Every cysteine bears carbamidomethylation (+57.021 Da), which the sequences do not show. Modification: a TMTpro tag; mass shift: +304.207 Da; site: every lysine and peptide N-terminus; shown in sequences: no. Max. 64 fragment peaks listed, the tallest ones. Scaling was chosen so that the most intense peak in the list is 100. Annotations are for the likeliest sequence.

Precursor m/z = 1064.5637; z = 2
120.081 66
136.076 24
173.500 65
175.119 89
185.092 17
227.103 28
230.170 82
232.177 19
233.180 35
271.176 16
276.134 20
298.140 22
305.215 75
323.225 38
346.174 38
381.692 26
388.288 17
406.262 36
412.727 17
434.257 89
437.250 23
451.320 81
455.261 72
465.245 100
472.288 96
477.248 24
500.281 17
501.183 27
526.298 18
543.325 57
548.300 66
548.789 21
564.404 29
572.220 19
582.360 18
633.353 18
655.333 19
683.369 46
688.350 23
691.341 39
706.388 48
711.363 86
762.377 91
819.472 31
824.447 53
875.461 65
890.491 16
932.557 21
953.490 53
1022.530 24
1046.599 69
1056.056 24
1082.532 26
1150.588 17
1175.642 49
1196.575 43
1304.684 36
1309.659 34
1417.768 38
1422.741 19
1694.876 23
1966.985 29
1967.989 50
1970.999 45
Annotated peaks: 136.076: imm. Y | 175.119: y1 | 185.092: int(PS) | 271.176: y2-NH3 | 305.215: intact tag | 406.262: a1 | 434.257: b1 | 455.261: y4-NH3 | 472.288: y4 | 526.298: y5-NH3 | 543.325: y5 | 548.300: b2 | 683.369: a3 | 706.388: y6 | 711.363: b3 | 819.472: y7 | 824.447: b4 | 932.557: y8 | 953.490: b5 | 1046.599: y9 | 1056.056: precursor-NH3(2+) | 1082.532: b6 | 1175.642: y10 | 1196.575: b7 | 1304.684: y11 | 1309.659: b8 | 1417.768: y12 | 1422.741: b9 | 1694.876: y14
Candidates, best first: {"ENYLEENLLYAPSLR": "confident"}
Calculated mass: 2127.1173 Da
Precursor error: -2.1 ppm
Intensity explained: 52%
Cleavages seen: 12 of 14
Source protein: ATP-dependent RNA helicase DHX30 (Dhx30, Q5BJS0)
Precursor neutral mass: 2127.113 Da
Order not shown by the fragments: P12-L14

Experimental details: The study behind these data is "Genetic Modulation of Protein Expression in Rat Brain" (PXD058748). The sample is from Rattus norvegicus. The sample: material: whole brain. Enzymatic digestion was performed using trypsin. The instrument was Orbitrap Fusion, and the fragmentation method was HCD.